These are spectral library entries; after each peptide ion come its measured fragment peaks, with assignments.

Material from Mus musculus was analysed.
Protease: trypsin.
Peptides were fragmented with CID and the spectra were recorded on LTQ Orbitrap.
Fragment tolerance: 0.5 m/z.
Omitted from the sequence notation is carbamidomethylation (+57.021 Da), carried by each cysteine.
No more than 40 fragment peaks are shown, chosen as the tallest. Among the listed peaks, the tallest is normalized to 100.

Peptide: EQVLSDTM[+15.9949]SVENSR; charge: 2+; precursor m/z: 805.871
339.28, 38 b3-H2O+
376.36, 18 y3+
452.30, 16 b4-H2O+
505.28, 67 y4+
506.21, 16 y4+ isotope
604.35, 18 y5+
677.08, 56
678.05, 18
691.43, 41 y6+
737.52, 13
748.06, 17
752.78, 21
753.73, 48
755.52, 20 b7-H2O+
764.39, 38
765.26, 15
770.55, 60
771.27, 40
774.25, 30
778.92, 27
780.18, 14
783.02, 15
787.85, 93
788.48, 69
789.16, 42
796.10, 15
797.17, 22 parent-H2O++
838.56, 20 y7+
884.46, 20
939.55, 22 y8+
1054.51, 51 y9+
1070.54, 31
1071.54, 14
1088.47, 16 b10-H2O+
1123.57, 16 y10-H2O+
1141.51, 100 y10+
1142.49, 74 y10+ isotope
1254.59, 48 y11+
1255.61, 24 y11+ isotope
1353.73, 18 y12+
Chance of being right: 99%